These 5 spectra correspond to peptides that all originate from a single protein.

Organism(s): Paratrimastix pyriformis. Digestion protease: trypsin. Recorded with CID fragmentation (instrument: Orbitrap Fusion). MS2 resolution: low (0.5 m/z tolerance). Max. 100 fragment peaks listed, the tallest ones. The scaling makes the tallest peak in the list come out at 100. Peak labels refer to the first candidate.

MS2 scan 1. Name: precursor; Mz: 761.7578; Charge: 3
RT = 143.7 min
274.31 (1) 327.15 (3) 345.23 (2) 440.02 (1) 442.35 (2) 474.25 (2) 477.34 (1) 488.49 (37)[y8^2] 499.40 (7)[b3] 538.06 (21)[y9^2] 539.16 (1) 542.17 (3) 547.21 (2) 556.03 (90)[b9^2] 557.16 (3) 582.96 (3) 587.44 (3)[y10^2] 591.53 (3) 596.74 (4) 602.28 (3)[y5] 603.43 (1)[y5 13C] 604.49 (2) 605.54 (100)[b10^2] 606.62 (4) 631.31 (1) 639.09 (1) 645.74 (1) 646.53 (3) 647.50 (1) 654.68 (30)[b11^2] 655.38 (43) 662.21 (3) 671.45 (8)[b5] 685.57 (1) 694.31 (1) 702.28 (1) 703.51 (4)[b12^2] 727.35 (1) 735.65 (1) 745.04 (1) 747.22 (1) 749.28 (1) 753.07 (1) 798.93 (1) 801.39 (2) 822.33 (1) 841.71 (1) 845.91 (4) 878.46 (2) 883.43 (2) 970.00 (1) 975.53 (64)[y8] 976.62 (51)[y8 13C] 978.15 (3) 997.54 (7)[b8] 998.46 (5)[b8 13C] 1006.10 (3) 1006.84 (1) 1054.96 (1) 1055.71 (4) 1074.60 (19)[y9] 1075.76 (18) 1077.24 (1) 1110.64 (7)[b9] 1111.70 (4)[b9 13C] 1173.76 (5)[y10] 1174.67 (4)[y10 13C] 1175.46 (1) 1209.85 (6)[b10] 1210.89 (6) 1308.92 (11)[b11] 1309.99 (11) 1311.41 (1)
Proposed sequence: [+229.1629]-LVGGDPDNLVVPLYQEAVR
Reliability: 99%

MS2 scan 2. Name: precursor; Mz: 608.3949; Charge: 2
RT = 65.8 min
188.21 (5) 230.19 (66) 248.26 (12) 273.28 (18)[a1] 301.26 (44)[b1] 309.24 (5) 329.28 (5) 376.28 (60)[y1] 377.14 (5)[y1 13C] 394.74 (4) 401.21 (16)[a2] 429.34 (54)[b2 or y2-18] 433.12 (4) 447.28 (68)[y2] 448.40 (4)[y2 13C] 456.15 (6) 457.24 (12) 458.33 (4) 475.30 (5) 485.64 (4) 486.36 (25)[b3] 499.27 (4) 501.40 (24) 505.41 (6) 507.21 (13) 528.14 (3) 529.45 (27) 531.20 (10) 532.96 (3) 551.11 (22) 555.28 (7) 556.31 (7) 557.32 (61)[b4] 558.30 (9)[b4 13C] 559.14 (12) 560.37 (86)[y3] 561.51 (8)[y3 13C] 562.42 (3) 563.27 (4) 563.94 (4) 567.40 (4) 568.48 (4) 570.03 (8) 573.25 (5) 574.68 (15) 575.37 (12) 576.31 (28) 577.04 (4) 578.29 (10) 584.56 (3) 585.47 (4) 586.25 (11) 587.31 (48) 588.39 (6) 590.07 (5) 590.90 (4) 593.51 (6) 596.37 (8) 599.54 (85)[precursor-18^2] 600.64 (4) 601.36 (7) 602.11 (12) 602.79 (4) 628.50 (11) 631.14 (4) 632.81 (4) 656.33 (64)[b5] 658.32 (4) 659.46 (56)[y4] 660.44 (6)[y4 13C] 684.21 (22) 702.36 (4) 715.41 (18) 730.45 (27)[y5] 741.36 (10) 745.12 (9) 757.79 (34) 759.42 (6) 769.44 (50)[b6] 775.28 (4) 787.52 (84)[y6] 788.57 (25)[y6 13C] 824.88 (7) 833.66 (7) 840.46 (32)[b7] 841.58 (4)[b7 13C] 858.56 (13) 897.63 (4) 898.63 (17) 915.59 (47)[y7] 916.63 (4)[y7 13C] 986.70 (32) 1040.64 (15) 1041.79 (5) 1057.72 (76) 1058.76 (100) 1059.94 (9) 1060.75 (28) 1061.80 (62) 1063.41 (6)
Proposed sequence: [+229.1629]-AQGAVLAK[+229.1629]
Reliability: 99%

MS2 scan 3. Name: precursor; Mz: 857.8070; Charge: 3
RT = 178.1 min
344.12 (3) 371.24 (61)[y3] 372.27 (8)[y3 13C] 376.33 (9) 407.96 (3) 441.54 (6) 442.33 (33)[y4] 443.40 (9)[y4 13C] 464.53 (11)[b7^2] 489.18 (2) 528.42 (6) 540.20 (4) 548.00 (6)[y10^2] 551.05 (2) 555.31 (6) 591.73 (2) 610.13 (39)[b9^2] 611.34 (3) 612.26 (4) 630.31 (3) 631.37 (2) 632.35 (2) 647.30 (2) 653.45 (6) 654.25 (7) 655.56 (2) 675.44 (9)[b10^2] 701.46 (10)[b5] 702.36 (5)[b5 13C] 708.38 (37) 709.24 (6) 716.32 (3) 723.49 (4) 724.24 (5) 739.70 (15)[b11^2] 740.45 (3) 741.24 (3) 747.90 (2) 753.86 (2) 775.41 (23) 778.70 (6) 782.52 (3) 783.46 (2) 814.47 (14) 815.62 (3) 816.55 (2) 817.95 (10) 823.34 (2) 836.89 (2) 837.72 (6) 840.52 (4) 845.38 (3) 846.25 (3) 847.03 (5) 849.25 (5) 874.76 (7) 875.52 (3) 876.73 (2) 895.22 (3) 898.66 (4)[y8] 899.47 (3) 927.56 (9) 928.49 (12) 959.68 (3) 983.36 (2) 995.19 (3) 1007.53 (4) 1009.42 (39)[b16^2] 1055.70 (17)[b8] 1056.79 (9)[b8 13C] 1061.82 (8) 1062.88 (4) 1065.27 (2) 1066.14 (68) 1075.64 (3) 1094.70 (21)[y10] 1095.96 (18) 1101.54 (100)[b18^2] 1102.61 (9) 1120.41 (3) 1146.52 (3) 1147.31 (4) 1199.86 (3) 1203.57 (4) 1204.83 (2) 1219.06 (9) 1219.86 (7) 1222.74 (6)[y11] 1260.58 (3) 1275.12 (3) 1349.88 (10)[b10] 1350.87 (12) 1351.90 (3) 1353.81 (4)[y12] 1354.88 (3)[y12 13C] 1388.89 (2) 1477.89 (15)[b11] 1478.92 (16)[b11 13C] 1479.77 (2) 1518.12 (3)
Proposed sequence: [+229.1629]-DATLALLQYMQPVDEVLAPVR
Reliability: 99%

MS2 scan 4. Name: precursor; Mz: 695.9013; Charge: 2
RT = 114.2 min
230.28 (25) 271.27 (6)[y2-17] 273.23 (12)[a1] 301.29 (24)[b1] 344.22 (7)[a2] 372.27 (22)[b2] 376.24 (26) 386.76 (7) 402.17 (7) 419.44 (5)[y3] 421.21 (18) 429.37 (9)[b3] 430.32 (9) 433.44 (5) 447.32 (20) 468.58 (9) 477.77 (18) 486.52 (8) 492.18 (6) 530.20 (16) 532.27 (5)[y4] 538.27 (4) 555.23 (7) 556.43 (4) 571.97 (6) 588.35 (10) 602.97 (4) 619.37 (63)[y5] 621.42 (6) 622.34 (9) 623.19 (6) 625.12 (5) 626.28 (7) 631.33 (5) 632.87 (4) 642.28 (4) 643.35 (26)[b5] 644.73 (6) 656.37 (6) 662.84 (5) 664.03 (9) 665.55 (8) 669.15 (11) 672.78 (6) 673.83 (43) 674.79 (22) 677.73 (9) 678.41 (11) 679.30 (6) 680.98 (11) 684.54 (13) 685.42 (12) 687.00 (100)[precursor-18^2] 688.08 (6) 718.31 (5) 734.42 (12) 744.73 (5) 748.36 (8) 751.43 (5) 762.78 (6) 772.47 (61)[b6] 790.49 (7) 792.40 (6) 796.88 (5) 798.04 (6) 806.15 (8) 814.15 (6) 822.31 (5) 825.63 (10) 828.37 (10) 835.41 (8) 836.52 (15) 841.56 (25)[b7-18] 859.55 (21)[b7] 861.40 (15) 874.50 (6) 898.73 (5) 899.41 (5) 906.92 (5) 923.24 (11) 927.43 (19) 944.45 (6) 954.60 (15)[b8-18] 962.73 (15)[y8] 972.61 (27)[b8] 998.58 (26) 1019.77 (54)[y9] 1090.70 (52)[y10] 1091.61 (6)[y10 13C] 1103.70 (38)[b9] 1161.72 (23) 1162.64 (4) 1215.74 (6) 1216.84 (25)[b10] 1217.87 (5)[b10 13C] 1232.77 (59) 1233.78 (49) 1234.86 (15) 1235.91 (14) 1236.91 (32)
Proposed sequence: [+229.1629]-AAGTLESLMLR
Reliability: 99%

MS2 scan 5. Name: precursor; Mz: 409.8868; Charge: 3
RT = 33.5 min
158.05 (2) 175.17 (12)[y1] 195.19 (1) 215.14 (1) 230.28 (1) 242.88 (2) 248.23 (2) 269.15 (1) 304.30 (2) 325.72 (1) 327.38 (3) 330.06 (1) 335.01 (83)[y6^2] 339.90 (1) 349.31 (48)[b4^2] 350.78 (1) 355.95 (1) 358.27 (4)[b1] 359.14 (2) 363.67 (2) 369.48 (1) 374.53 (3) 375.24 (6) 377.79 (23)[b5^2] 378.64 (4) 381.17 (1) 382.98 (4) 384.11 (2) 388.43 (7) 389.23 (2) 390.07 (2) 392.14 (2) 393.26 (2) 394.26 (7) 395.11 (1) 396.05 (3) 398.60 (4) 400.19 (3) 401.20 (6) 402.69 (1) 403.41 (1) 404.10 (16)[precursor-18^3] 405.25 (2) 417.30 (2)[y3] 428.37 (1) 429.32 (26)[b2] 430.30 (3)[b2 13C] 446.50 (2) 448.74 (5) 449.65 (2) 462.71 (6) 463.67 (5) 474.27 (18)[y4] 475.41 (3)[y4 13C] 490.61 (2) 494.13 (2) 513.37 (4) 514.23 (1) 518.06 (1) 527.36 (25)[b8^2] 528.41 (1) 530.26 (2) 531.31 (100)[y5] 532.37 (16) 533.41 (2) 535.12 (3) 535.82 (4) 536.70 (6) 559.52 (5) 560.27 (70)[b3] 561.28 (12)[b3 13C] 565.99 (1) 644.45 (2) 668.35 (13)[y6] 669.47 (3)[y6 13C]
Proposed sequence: [+229.1629]-QAMHGGIER
Reliability: 99%

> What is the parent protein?
Uncharacterized protein (PAPYR_1802, A0ABQ8US66).